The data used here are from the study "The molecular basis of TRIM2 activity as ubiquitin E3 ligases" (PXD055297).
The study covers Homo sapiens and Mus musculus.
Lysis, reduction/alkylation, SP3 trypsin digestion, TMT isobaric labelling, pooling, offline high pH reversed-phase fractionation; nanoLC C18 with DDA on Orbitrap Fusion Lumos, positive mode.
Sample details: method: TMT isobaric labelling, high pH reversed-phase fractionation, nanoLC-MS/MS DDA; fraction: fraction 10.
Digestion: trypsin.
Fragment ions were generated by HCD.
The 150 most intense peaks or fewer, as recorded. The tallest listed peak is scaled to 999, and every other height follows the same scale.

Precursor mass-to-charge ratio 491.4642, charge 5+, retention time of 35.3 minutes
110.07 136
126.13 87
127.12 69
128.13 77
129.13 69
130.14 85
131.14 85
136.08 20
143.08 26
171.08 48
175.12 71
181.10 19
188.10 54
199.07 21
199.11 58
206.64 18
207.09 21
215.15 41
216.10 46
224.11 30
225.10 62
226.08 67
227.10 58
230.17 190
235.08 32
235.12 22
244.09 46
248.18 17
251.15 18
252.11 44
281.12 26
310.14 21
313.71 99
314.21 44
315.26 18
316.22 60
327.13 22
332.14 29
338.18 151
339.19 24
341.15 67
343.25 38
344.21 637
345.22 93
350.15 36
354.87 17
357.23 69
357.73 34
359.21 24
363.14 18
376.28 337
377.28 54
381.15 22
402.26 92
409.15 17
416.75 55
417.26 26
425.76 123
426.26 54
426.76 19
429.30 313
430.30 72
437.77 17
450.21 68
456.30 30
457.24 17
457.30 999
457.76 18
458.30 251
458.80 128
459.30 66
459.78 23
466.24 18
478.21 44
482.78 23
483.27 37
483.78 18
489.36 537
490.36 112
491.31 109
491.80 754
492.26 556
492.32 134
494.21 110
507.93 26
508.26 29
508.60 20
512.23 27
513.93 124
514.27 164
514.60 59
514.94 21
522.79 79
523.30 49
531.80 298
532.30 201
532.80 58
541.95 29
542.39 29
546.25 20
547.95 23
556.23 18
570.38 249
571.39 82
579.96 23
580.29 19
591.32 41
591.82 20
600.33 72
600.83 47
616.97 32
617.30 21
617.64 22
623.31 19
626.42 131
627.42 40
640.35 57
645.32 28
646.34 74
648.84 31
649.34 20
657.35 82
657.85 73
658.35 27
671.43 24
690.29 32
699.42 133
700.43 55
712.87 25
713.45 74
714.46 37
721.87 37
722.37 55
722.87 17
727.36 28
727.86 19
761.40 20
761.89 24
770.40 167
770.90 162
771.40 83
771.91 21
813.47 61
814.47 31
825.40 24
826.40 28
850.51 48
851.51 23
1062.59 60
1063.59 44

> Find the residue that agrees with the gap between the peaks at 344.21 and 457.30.
The gap is 113.09, which matches leucine or isoleucine (L/I), residue mass 113.08.

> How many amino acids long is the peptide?
Length: 17 residues.

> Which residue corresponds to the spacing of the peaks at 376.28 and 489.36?
That is a gap of 113.08, so it matches leucine or isoleucine (L/I) (residue mass 113.08).

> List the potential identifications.
[TMT6plex]-NILENTPENHPDHSHLK[TMT6plex], near certain

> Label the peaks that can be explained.
110.07: imm. H | 126.13: tag reporter | 127.12: tag reporter | 128.13: tag reporter | 129.13: tag reporter | 130.14: tag reporter | 131.14: tag reporter | 181.10: internal TP-H2O | 188.10: internal NT-CO | 199.11: internal TP | 207.09: internal HS-H2O | 216.10: internal NT | 224.11: internal NH-CO | 225.10: internal HS | 226.08: internal EN-H2O | 227.10: internal PE | 230.17: tag ion | 235.12: internal HP | 244.09: internal EN | 251.15: internal HL | 252.11: internal NH | 313.71: y3 2+ | 314.21: y3 2+ isotope | 316.22: a1 | 338.18: internal SHL | 339.19: internal SHL isotope | 341.15: internal PEN | 344.21: b1 | 345.22: b1 isotope | 350.15: internal HPD | 354.87: y7 3+ | 357.23: y4 2+ | 357.73: y4 2+ isotope | 363.14: internal ENH-H2O | 376.28: y1 | 377.28: y1 isotope | 381.15: internal ENH | 416.75: y5-H2O 2+ | 417.26: y5-H2O 2+ isotope | 425.76: y5 2+ | 426.26: y5 2+ isotope | 426.76: y5 2+ 2nd isotope | 429.30: a2 | 430.30: a2 isotope | 457.30: b2 | 458.30: b2 isotope | 459.30: b2 2nd isotope | 478.21: internal PENH | 483.27: y6 2+ | 489.36: y2 | 490.36: y2 isotope | 513.93: y11 3+ | 514.27: y11 3+ isotope | 514.60: y11 3+ 2nd isotope | 514.94: y11 3+ 3rd isotope | 522.79: y7-H2O 2+ | 523.30: y7-H2O 2+ isotope | 531.80: y7 2+ | 532.30: y7 2+ isotope | 532.80: y7 2+ 2nd isotope | 542.39: a3 | 570.38: b3 | 571.39: b3 isotope | 591.32: y8-H2O 2+ | 591.82: y8-H2O 2+ isotope | 600.33: y8 2+ | 600.83: y8 2+ isotope | 626.42: y3 | 627.42: y3 isotope | 648.84: y9-NH3 2+ | 649.34: y9-NH3 2+ isotope | 657.35: y9 2+ | 657.85: y9 2+ isotope | 658.35: y9 2+ 2nd isotope | 671.43: a4 | 690.29: internal PENHPD | 699.42: b4 | 700.43: b4 isotope | 712.87: y10-H2O 2+ | 713.45: y4 | 714.46: y4 isotope | 721.87: y10 2+ | 722.37: y10 2+ isotope | 722.87: y10 2+ 2nd isotope | 761.40: y11-H2O 2+ | 761.89: y11-NH3 2+ | 770.40: y11 2+ | 770.90: y11 2+ isotope | 771.40: y11 2+ 2nd isotope | 771.91: y11 2+ 3rd isotope | 813.47: b5 | 814.47: b5 isotope | 850.51: y5 | 851.51: y5 isotope | 1062.59: y7 | 1063.59: y7 isotope

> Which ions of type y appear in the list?
y1, y2, y3, y4, y5, y6, y7, y8, y9, y10 and y11.

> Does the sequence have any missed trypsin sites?
Missed cleavages: none.

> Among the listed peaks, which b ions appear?
b1, b2, b3, b4 and b5.